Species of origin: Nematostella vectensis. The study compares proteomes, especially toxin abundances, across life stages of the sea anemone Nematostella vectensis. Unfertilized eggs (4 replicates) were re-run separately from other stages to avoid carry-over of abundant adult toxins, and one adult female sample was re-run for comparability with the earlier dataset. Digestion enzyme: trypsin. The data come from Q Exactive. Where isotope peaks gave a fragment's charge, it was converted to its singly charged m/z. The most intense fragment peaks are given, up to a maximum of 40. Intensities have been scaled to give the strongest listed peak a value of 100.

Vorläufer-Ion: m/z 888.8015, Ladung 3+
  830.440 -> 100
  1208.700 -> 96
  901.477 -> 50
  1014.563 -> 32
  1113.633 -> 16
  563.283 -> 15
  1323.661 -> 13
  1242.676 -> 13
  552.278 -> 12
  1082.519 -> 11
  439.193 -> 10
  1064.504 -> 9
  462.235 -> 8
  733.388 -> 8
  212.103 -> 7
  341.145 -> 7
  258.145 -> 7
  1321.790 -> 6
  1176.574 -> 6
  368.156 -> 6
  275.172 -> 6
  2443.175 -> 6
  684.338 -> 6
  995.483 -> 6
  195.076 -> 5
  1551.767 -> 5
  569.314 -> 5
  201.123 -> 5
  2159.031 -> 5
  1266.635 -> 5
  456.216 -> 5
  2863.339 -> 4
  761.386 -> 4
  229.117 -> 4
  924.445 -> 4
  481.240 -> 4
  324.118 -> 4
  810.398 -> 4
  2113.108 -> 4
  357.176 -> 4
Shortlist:
1. IFKNEEYASIAGVEVLAPGITWEK (0.99)
Mods: none
Formula: C124H190N28O37
Monoisotopic mass: 2663.3847 Da
Share of listed intensity explained: 62%
Protein match: Saccharopine dehydrogenase [NAD(+), L-lysine-forming] (NEMVEDRAFT_v1g165768, A7S2W5)
Position in protein: 44-67
Taxon: Nematostella vectensis
Residues the ladder does not order: I1-E6, I10-A11, G19-I20, W22-K24
What each peak is: 201.123 = internal SI, 229.117 = internal VE, 258.145 = y2-H2O, 357.176 = internal AGVE, 462.235 = y3, 563.283 = y4, 684.338 = internal PGITWE, 733.388 = y6, 761.386 = b6, 830.440 = y7, 901.477 = y8, 924.445 = b7, 995.483 = b8, 1014.563 = y9, 1064.504 = b9-H2O, 1082.519 = b9, 1113.633 = y10, 1242.676 = y11, 1266.635 = b11, 1323.661 = b12, 1551.767 = b14